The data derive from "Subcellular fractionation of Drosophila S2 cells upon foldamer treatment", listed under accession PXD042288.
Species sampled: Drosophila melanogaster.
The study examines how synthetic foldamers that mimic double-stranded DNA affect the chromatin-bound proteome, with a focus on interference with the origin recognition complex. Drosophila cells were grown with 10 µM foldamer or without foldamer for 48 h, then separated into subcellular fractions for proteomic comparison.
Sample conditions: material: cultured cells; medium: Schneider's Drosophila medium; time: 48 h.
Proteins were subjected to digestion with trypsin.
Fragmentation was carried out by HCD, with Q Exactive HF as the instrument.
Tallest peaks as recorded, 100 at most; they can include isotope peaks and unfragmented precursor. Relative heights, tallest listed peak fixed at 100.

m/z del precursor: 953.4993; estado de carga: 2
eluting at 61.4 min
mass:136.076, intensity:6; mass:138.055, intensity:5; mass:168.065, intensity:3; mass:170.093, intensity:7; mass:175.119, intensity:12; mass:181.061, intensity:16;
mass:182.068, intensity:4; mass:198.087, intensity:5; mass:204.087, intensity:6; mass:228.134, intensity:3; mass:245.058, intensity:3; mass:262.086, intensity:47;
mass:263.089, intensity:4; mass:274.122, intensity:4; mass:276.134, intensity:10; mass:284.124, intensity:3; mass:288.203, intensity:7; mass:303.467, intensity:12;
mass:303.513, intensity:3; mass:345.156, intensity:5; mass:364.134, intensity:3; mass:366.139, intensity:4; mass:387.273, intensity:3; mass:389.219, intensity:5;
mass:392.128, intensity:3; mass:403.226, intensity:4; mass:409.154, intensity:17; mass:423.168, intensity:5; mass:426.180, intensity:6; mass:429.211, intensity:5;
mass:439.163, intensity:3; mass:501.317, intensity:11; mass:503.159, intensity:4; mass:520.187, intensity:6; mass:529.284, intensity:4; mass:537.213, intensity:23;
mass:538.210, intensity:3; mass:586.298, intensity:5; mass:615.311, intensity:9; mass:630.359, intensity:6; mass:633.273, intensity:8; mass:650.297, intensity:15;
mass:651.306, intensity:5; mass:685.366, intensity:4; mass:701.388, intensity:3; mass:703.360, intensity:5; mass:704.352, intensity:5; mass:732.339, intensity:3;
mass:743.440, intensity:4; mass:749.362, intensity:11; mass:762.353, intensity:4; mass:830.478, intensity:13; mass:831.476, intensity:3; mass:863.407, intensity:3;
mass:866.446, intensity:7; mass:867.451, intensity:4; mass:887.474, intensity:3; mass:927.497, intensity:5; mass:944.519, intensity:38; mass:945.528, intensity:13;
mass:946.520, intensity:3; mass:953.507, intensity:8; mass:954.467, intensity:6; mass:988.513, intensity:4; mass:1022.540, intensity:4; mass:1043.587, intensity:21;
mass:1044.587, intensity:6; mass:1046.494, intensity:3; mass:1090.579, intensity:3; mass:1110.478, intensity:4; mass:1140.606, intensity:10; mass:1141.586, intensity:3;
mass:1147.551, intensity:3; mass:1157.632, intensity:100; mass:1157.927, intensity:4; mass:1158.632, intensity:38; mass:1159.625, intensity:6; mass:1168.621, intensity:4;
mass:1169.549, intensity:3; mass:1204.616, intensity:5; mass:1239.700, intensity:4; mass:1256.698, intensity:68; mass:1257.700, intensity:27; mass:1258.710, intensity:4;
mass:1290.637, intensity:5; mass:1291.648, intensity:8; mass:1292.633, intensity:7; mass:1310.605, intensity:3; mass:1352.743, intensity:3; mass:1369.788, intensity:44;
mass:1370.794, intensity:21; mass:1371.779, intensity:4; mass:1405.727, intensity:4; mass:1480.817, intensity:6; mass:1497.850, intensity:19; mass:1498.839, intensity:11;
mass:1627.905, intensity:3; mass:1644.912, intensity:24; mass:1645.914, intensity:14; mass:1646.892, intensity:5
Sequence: NM(ox)FQLVNVNSLENVIR (very strong)
Mods: oxidation on M2
Calculated monoisotopic mass: 1904.9778 Da
Mass error: +3.3 ppm
Intensity explained: 74%
Bond coverage: 14 of 15
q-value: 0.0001
Precursor neutral mass: 1904.984 Da
Residues whose order the peaks leave open: N1-M2
Peak labels:
| m/z | ion |
|---|---|
| 175.119 | y1 |
| 198.087 | b2-CH4SO |
| 245.058 | b2-NH3 |
| 262.086 | b2 |
| 263.089 | b2 13C |
| 276.134 | int(FQ) |
| 288.203 | y2 |
| 345.156 | b3-CH4SO |
| 387.273 | y3 |
| 389.219 | int(FQL) |
| 392.128 | b3-NH3 |
| 409.154 | b3 |
| 423.168 | int(M(ox)FQ) |
| 501.317 | y4 |
| 520.187 | b4-NH3 |
| 537.213 | b4 |
| 586.298 | b5-CH4SO |
| 630.359 | y5 |
| 633.273 | b5-NH3 |
| 650.297 | b5 |
| 651.306 | b5 13C |
| 685.366 | b6-CH4SO |
| 732.339 | b6-NH3 |
| 743.440 | y6 |
| 749.362 | b6 |
| 830.478 | y7 |
| 831.476 | y7 13C |
| 863.407 | b7 |
| 887.474 | y15-H2O^2 |
| 927.497 | y8-NH3 |
| 944.519 | y8 |
| 945.528 | y8 13C |
| 1043.587 | y9 |
| 1044.587 | y9 13C |
| 1140.606 | y10-NH3 |
| 1157.632 | y10 |
| 1158.632 | y10 13C |
| 1159.625 | y10 13C2 |
| 1256.698 | y11 |
| 1257.700 | y11 13C |
| 1258.710 | y11 13C2 |
| 1352.743 | y12-NH3 |
| 1369.788 | y12 |
| 1370.794 | y12 13C |
| 1480.817 | y13-NH3 |
| 1497.850 | y13 |
| 1627.905 | y14-NH3 |
| 1644.912 | y14 |
| 1645.914 | y14 13C |